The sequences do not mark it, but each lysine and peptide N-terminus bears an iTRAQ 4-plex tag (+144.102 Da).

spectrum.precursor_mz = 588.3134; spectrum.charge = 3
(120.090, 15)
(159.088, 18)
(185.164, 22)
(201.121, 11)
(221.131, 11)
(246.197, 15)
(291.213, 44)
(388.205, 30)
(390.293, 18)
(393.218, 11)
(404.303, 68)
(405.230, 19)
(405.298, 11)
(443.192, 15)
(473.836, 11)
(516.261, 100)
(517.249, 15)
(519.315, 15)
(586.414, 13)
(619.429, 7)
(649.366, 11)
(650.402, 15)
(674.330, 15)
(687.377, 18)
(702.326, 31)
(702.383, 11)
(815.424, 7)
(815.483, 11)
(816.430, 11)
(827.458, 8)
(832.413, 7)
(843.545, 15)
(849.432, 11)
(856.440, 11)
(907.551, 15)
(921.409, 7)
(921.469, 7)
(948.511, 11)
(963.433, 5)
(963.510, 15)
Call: DGAQWLVDNTDIK (99%)
Formula: C72[13C]6H123N19[15N]2O25
Monoisotopic mass: 1761.9141 Da
Precursor mass error: +2.4 ppm
Share of listed intensity explained: 48%
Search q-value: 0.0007
Measured neutral mass: 1761.918 Da
Stretches of unproven order: D1-A3, D8-T10
Peaks accounted for:
m/z 291.213: y1
m/z 404.303: y2
m/z 519.315: y3
m/z 849.432: y6
m/z 948.511: y7
m/z 388.205: b3
m/z 516.261: b4
m/z 702.326: b5
m/z 815.424: b6
m/z 832.413: y6-NH3
m/z 674.330: a5

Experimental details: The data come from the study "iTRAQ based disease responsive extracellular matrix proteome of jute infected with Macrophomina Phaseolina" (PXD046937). Sample origin: Corchorus olitorius. Sample details: run type: fraction series; material: seedling extracellular matrix; extract: CaCl2-extracted cell wall proteins; itraq mix: uninfected control (114), Macrophomina phaseolina infected 24 h (115), 48 h (116), 96 h (117); fraction: SCX fraction 7. Cleaved with trypsin. Tandem mass spectra were obtained on TripleTOF 6600.